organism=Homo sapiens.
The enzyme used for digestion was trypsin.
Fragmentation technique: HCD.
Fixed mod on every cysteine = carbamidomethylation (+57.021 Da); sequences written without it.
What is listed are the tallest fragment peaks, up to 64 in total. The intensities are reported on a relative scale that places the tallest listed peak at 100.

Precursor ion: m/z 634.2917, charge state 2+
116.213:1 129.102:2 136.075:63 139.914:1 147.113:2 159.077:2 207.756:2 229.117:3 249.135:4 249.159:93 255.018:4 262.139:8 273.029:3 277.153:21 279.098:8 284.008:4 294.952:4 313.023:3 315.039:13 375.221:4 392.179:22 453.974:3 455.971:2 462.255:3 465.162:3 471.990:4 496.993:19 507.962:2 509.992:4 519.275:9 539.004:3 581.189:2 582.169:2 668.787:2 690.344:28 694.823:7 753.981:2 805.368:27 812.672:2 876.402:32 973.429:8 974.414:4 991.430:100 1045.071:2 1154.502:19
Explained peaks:
147.113  y1 +K
262.139  y2 +D
375.221  y3 +I
462.255  y4 +S
519.275  y5 +G
690.344  y7 +GN
805.368  y8 +D
876.402  y9 +A
991.430  y10 +D
1154.502  y11 +Y
277.153  b2 +LY
392.179  b3 +D
129.102  y1-H2O
973.429  y10-H2O
974.414  y10-NH3
249.159  a2
229.117  ID internal
279.098  YD internal
465.162  YDAD internal
136.075  immonium Y
Best candidate: LYDADGNGSIDK (near certain, 99%)
Modified residues: none; Monoisotopic mass: 1266.5728 Da; Precursor error: -3.1 ppm; Intensity explained: 82%; Cleavages seen: 10 of 11; Protein's organism: Homo sapiens; Precursor neutral mass: 1266.569 Da; Residues whose order the peaks leave open: G6-N7